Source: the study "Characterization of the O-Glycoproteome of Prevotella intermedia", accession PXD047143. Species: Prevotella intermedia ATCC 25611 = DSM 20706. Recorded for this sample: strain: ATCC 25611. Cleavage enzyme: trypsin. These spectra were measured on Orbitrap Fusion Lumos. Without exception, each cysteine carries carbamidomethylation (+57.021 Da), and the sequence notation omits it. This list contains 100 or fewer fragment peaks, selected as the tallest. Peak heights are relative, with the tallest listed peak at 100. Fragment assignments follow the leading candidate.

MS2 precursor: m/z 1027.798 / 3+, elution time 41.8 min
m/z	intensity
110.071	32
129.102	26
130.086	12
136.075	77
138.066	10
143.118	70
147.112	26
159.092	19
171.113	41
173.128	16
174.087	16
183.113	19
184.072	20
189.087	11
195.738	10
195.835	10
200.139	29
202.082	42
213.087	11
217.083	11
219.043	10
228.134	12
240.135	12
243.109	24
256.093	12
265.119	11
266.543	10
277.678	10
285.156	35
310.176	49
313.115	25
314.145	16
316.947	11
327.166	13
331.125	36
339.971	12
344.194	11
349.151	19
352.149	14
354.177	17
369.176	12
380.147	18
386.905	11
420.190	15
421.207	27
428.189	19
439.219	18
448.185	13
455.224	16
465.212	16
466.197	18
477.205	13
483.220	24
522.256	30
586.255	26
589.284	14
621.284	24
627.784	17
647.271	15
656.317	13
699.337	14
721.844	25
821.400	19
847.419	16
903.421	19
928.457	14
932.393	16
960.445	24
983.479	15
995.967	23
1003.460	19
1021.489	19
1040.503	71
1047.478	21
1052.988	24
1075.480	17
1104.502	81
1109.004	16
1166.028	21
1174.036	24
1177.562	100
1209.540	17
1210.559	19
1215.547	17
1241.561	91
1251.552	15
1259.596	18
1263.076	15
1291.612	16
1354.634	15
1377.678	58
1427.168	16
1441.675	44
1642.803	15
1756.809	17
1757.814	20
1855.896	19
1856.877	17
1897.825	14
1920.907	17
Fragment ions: 110.07 (imm H) | 129.10 (y1-H2O) | 130.09 (y1-NH3) | 136.08 (imm Y) | 143.12 (a2) | 147.11 (y1) | 171.11 (b2) | 174.09 (int. NS-CO) | 184.07 (int. NS-H2O) | 189.09 (int. SE-CO) | 200.14 (int. IN-CO) | 202.08 (int. NS) | 217.08 (int. SE) | 228.13 (int. IN) | 243.11 (int. NQ) | 285.16 (b3) | 310.18 (y2) | 313.12 (int. NSE-H2O) | 314.15 (int. ANQ) | 331.13 (int. NSE) | 349.15 (int. YAN) | 354.18 (b4-H2O) | 380.15 (int. SEY) | 421.21 (y3-H2O) | 428.19 (int. ANQN) | 439.22 (y3) | 483.22 (b5-H2O) | 522.26 (y4-CH4SO) | 586.26 (y4) | 589.28 (y11-CH4SO++) | 621.28 (y11++) | 647.27 (b6-NH3) | 699.34 (y5) | 821.40 (y15++) | 903.42 (y7) | 960.45 (y17++) | 983.48 (y9-CH4SO) | 995.97 (y18++) | 1040.50 (y10-CH4SO) | 1047.48 (y9) | 1052.99 (y19++) | 1104.50 (y10) | 1174.04 (y21++) | 1177.56 (y11-CH4SO) | 1241.56 (y11) | 1354.63 (y12) | 1377.68 (y13-CH4SO) | 1441.68 (y13) | 1756.81 (y16) | 1757.81 (y16 M+1)
Peptide call: GINSEYANQNAYDSISIHGGSGFIM[Oxidation]EYK
Reliability: confident
Modified residues: oxidation on M25; Formula: C134H197N35O47S; Calculated mass: 3080.3822 Da; Share of listed intensity explained: 67%; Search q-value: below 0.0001